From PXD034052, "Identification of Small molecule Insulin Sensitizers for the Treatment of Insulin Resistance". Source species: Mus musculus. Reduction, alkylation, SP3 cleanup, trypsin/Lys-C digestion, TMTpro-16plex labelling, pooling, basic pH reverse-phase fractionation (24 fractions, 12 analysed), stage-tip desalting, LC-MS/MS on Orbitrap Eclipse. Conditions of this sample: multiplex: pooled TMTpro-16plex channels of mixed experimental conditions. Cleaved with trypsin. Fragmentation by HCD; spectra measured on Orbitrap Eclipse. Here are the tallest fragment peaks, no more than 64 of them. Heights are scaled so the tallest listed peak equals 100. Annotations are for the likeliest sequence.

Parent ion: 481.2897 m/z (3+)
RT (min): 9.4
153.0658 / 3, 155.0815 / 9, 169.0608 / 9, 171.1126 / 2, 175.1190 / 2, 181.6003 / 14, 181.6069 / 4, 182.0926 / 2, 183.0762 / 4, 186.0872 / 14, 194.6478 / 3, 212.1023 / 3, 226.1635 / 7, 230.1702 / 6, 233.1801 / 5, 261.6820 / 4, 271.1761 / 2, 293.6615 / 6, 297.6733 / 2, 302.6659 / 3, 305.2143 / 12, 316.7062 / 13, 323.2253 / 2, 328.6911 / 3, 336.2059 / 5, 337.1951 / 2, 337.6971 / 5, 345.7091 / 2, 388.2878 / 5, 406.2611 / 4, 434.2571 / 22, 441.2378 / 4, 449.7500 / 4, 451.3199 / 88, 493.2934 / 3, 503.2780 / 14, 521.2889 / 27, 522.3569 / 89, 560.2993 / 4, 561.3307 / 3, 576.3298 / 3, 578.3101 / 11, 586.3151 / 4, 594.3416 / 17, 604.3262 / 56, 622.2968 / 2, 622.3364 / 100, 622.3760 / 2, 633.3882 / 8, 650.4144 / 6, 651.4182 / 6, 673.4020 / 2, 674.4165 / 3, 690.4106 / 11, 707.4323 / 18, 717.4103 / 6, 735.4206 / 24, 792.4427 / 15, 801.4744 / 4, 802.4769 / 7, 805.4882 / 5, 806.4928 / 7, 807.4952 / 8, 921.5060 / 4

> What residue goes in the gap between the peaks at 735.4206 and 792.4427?
It works out to 57.0221, which fits glycine (G) (residue mass 57.0215).

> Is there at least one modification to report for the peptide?
Yes. Modification(s): a TMTpro tag on the N-terminus and a TMTpro tag on K8.

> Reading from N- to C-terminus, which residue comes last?
Lysine (K)

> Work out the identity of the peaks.
m/z 451.3199: y1
m/z 226.1635: y1^2
m/z 522.3569: y2
m/z 261.6820: y2^2
m/z 650.4144: y3
m/z 707.4323: y4
m/z 434.2571: b1
m/z 521.2889: b2
m/z 622.3364: b3
m/z 735.4206: b4
m/z 792.4427: b5
m/z 633.3882: y3-NH3
m/z 690.4106: y4-NH3
m/z 345.7091: y4-NH3^2
m/z 503.2780: b2-H2O
m/z 604.3262: b3-H2O
m/z 717.4103: b4-H2O
m/z 406.2611: a1
m/z 493.2934: a2
m/z 594.3416: a3
m/z 171.1126: int(LG)
m/z 186.0872: int(GQ)
m/z 305.2143: intact tag

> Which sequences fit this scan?
(tmtpro)-ESTLGQAK(tmtpro)
Confidence: secure
Runners-up: -